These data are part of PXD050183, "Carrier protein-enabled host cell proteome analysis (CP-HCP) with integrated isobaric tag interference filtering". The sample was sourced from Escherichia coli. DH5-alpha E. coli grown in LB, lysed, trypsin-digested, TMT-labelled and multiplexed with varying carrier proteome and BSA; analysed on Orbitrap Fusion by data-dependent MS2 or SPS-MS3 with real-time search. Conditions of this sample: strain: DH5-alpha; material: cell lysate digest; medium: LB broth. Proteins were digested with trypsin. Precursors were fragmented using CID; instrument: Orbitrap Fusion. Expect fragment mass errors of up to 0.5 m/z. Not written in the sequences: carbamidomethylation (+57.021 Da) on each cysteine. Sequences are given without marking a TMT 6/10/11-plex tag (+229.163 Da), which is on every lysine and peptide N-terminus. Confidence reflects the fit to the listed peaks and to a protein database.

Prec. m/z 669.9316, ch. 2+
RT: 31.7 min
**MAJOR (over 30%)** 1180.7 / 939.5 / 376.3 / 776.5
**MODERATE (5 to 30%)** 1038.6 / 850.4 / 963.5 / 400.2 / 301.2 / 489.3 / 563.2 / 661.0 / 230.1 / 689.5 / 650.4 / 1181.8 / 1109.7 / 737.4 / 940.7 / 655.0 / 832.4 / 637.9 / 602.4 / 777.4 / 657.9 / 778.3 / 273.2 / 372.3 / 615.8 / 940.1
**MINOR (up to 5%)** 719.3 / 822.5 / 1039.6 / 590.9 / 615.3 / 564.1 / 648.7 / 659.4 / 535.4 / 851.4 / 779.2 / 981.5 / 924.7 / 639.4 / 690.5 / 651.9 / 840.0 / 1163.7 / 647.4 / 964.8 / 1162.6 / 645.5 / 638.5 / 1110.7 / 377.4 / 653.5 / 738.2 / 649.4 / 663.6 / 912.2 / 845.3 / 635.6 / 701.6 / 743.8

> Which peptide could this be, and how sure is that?
AVYSSLIK
Certainty: 99%
Lower-ranked matches: -

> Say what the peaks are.
273.2 a1
301.2 b1
372.3 a2
376.3 y1
377.4 y1+i
400.2 b2
489.3 y2
535.4 a3
563.2 b3
564.1 b3+i
602.4 y3
650.4 b4
661.0 prec-18^2
689.5 y4
690.5 y4+i
719.3 b5-18
737.4 b5
738.2 b5+i
776.5 y5
777.4 y5+i
822.5 a6
832.4 b6-18
850.4 b6
851.4 b6+i
939.5 y6
963.5 b7
1038.6 y7
1039.6 y7+i